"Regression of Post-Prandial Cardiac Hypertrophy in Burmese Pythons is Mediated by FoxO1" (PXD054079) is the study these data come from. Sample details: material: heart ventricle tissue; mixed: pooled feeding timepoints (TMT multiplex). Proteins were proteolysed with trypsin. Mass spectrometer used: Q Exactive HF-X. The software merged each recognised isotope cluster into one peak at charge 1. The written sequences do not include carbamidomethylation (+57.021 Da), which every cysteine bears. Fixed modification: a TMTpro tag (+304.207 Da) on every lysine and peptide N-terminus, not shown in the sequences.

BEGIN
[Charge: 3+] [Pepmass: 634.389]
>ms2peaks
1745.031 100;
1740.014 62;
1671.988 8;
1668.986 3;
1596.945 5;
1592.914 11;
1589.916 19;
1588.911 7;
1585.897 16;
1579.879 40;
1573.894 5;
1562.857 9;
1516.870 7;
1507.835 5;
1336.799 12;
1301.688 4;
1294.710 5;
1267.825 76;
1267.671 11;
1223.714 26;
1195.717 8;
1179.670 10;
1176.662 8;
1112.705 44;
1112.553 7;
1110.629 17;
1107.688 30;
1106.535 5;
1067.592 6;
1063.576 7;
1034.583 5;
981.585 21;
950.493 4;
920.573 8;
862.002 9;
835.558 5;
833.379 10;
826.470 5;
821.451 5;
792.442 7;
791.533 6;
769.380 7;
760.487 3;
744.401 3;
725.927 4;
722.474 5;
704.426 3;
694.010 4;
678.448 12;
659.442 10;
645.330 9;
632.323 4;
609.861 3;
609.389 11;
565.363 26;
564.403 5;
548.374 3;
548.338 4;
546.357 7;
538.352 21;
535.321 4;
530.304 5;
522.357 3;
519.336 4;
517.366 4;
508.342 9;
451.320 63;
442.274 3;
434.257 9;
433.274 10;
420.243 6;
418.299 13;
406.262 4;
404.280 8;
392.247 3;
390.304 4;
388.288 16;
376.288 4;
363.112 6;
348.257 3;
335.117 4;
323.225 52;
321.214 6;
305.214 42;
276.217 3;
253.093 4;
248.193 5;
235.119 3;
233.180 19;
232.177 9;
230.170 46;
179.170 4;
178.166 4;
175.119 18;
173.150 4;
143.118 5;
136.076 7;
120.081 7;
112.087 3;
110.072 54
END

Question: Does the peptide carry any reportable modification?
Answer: No, nothing to report.

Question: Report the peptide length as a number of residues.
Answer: Peptide length = 8 residues.

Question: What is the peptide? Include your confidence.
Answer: EKDELINK - very strong

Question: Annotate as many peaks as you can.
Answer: tag ion (305.214); a1 (406.262); b1 (434.257); y1 (451.320); y2-NH3 (548.338); y2 (565.363); y3 (678.448); b7(2+) (725.927); y4 (791.533); y5 (920.573); b3 (981.585); b4 (1110.629); a5 (1195.717); b5 (1223.714); b6 (1336.799)

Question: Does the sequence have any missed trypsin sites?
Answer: The count is 1, after K2.

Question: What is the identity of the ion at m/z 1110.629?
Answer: The peak at m/z 1110.629 belongs to b4, i.e. the first 4 residues (EKDE), charge 1+.

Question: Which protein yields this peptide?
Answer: Filamin-A-interacting protein 1 isoform X1 (FILIP1, A0A9F5IZ46), residues 569 to 576.